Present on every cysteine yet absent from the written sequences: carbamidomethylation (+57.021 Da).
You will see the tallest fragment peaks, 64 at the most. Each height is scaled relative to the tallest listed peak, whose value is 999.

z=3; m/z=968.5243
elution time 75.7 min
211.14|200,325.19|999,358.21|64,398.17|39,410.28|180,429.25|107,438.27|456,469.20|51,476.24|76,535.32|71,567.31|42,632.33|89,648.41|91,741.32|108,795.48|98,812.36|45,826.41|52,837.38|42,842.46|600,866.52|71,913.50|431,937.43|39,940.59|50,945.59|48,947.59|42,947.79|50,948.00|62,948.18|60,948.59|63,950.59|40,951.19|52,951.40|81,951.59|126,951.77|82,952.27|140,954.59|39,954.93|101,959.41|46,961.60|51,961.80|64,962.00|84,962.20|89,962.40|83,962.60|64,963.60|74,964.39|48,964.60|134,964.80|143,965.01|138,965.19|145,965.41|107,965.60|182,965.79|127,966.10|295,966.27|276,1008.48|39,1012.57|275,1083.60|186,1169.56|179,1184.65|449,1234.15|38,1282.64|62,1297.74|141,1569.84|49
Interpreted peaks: 476.24: y4; 632.33: y6 +GV; 842.46: y8 +PL; 913.50: y9 +A; 1012.57: y10 +V; 1083.60: y11 +A; 1184.65: y12 +T; 1297.74: y13 +I; 1569.84: y16 +SNA; 211.14: b2 +(+26)-AL; 325.19: b3 +N; 438.27: b4 +L; 535.32: b5 +P; 648.41: b6 +L; 795.48: b7 +F; 866.52: b8 +A; 962.00: y20-H2O++; 410.28: a4; 358.21: int PLF; 398.17: int APDN; 429.25: int PLFA; 469.20: int PDNAA; 567.31: int PLGVEA
Ranking:
1) (+26)-ALNLPLFAPDNAASNAITAVAPLGVEAEK (confidence 0.90)
PTMs: an acetaldehyde adduct on the N-terminus
Calculated monoisotopic mass: 2902.5440 Da
Precursor error: +2.4 ppm
Share of listed intensity explained: 57%
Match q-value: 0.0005
Protein match: Soluble hydrogenase 42 kD subunit (sll1559, P74281)
Organism: Synechocystis sp.
Order taken from the database: A1-L2, P9-A13, S14-A16, P22-L23, G24-V25, E26-K29

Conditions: The sample material stems from Synechocystis sp. PCC 6803 substr. GT-I. Recorded for this sample: strain: PCC 6803 substrain GT-I; material: cells; medium: BG-11; setting: turbidostat photobioreactor, artificial day-night light regime, 7% CO2. Proteins were subjected to digestion with trypsin. Measured on Q Exactive HF (HCD).